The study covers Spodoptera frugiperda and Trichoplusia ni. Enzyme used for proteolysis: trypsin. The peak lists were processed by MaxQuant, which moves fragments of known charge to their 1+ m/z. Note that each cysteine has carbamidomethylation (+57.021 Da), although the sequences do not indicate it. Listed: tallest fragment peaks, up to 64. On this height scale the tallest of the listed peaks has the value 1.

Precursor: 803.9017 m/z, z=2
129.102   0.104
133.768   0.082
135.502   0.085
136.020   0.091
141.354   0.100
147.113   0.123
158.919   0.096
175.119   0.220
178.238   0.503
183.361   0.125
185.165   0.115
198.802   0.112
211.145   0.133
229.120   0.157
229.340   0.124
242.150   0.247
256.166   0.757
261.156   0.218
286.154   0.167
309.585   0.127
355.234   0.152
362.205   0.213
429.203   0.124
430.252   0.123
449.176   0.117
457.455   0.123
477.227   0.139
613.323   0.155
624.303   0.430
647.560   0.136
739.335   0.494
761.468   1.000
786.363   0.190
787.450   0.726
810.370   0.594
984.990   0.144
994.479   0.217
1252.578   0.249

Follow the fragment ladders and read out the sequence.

Precursor m/z 803.9017, charge 2+, neutral mass 1605.789 Da.

Take water plus a proton (19.018) as the start and read the y series from the C-terminus:
y1 147.113: +128.095 = K
y2 261.156: +114.043 = N
y3 362.205: +101.049 = T
y4 477.227: +115.022 = D
y5 624.303: +147.076 = F
y6 739.335: +115.032 = a mass that would fit D
y7 810.370: +71.035 = A
y9 994.479: +184.109 = possibly A + L/I
y11 1252.578: +258.099 = a mass that would fit E + E
From the last y ion to the intact peptide (MH+): 354.22 = a stretch of undetermined residues

b series, read from the N-terminus, beginning at a proton (1.007):
b 256.166: +255.159 = possibly R + V
b 355.234: +99.068 = V
b 613.323: +258.089 = a mass that would fit E + E

These steps get as far as [255.159]V[258.089][184.109]A[115.032]FDTNK, leaving the gaps open.

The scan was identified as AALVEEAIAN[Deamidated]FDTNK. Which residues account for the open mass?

AAL accounts for the 255.159 gap (calc. 255.158).
EE accounts for the 258.089 gap (calc. 258.085).
AI accounts for the 184.109 gap (calc. 184.121).
N[Deamidated] accounts for the 115.032 gap (calc. 115.027).
Calculated mass 1605.789 Da; observed 1605.789 Da.

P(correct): 99%
Labelled peaks: 147.11 y1 +K, 261.16 y2 +N, 362.21 y3 +T, 477.23 y4 +D, 624.30 y5 +F, 739.34 y6 +N[Deamidated], 810.37 y7 +A, 994.48 y9 +AI, 1252.58 y11 +EE, 256.17 b3 +AAL, 355.23 b4 +V, 613.32 b6 +EE, 129.10 y1-H2O, 229.12 int VE, 429.20 int VEEA